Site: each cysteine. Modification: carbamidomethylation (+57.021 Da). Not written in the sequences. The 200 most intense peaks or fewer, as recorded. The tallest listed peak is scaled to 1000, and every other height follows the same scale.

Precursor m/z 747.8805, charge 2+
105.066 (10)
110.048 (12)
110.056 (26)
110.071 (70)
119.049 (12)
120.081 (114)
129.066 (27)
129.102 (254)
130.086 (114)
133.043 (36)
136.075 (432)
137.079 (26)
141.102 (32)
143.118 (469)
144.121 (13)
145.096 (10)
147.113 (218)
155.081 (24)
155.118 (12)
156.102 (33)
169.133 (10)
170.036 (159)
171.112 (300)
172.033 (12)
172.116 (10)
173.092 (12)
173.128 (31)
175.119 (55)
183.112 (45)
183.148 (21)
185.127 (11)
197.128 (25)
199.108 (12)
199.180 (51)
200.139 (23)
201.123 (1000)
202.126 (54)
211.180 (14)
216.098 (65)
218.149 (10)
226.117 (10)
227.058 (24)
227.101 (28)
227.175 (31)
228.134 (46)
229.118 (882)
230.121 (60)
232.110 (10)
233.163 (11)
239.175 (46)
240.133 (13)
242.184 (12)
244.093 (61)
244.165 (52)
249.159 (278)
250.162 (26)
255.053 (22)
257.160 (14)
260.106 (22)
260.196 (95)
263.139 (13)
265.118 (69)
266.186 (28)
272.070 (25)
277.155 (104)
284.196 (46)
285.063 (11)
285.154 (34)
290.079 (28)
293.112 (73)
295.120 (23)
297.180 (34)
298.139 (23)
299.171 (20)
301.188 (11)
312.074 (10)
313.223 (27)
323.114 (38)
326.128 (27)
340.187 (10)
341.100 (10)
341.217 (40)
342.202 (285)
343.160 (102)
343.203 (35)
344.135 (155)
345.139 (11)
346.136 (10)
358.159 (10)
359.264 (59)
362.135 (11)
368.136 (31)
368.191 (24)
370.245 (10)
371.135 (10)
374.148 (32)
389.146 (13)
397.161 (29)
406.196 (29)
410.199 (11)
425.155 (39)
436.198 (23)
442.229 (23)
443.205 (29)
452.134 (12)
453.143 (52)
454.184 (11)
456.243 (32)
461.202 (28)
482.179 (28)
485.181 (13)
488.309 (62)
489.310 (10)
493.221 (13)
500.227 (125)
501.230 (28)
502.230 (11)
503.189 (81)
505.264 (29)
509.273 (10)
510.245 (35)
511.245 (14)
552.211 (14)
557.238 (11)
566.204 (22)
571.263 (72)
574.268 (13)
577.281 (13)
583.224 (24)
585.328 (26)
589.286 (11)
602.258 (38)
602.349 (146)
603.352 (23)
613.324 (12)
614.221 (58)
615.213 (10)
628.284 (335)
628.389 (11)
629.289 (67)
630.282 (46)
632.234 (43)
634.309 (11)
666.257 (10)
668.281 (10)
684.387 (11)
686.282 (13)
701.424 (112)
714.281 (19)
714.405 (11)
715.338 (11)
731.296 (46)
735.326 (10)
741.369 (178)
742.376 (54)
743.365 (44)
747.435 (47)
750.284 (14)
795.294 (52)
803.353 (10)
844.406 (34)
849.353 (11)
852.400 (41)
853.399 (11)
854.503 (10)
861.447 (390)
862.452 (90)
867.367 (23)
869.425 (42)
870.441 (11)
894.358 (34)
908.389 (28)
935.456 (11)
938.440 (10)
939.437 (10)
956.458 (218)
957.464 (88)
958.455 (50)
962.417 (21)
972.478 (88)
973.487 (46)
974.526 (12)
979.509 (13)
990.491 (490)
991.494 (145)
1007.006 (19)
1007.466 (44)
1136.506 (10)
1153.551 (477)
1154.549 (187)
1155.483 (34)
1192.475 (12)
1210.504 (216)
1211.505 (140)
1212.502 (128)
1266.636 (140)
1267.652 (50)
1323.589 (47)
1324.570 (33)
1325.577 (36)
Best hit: DILYECVNEVLK, 0.99
Precursor mass error: +1.9 ppm
Bonds covered: 10 of 11
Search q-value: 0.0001
Observed mass: 1493.746 Da
Matched peaks:
- 147.11: y1
- 260.20: y2
- 359.26: y3
- 488.31: y4
- 602.35: y5
- 701.42: y6
- 861.45: y7
- 990.49: y8
- 1153.55: y9
- 577.28: y9 2+
- 1266.64: y10
- 229.12: b2
- 342.20: b3
- 505.26: b4
- 634.31: b5
- 129.10: y1-H2O
- 130.09: y1-NH3
- 242.18: y2-H2O
- 585.33: y5-NH3
- 684.39: y6-NH3
- 972.48: y8-H2O
- 201.12: a2
- 199.18: int(IL-CO)
- 216.10: int(NE-CO)
- 227.18: int(IL)
- 232.11: int(CV-CO)
- 244.09: int(NE)
- 249.16: int(LY-CO)
- 260.11: int(CV)
- 265.12: int(YE-CO)
- 272.07: int(EC-H2O)
- 277.16: int(LY)
- 290.08: int(EC)
- 293.11: int(YE)
- 343.16: int(VNE)
- 371.14: int(ECV-H2O)
- 374.15: int(CVN)
- 389.15: int(ECV)
- 406.20: int(LYE)
- 442.23: int(VNEV)
- 453.14: int(YEC)
- 456.24: int(NEVL)
- 503.19: int(ECVN)
- 552.21: int(YECV)
- 133.04: immonium C(cam)
- 136.08: immonium Y
- 137.08: immonium Y iso1
- 202.13: a2 iso1
- 230.12: b2 iso1
- 250.16: int(LY-CO) iso1
- 343.20: b3 iso1
- 489.31: y4 iso1
- 603.35: y5 iso1
- 862.45: y7 iso1
- 973.49: y8-H2O iso1
- 991.49: y8 iso1
- 1154.55: y9 iso1

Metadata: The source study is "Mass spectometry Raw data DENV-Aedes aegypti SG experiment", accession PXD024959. Species listed for the study: Aedes aegypti and Dengue virus. The enzyme used for digestion was trypsin.